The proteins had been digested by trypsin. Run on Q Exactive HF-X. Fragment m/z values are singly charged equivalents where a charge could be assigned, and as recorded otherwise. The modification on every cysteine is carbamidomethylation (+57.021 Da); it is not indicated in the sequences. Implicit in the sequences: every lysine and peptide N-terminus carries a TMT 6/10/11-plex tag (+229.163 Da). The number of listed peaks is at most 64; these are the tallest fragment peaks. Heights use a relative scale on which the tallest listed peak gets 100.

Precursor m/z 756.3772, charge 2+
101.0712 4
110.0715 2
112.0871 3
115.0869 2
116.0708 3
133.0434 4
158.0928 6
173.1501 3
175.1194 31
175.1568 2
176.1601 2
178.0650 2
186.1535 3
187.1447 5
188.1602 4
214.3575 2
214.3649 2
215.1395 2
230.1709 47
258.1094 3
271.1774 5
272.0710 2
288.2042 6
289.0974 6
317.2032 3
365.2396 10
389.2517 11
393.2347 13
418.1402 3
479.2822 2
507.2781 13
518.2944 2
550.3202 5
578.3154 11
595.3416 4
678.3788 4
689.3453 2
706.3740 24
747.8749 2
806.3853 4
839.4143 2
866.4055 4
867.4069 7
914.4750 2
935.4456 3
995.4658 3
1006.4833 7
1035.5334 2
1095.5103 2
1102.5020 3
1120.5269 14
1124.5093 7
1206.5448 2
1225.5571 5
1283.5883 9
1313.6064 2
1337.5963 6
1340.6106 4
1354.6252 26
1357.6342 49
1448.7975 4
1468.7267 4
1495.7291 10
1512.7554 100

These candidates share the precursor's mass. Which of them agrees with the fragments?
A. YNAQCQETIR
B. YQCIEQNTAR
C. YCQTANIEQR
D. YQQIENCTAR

Candidate A. Compare the matched b and y ions: 10 for A, 2 for B, 2 for C and 2 for D.

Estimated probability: 0.99
Fragment matches:
| m/z | ion |
|---|---|
| 175.1194 | y1 |
| 288.2042 | y2 |
| 389.2517 | y3 |
| 518.2944 | y4 |
| 806.3853 | y6 |
| 393.2347 | b1 |
| 507.2781 | b2 |
| 578.3154 | b3 |
| 706.3740 | b4 |
| 866.4055 | b5 |
| 158.0928 | y1-NH3 |
| 271.1774 | y2-NH3 |
| 1102.5020 | y9-NH3 |
| 689.3453 | b4-NH3 |
| 1206.5448 | b8-H2O |
| 365.2396 | a1 |
| 479.2822 | a2 |
| 550.3202 | a3 |
| 678.3788 | a4 |
| 418.1402 | int. CQE |
| 101.0712 | imm(Q) |
| 112.0871 | imm(R-NH3) |
| 133.0434 | imm(C(cam)) |
| 230.1709 | intact tag |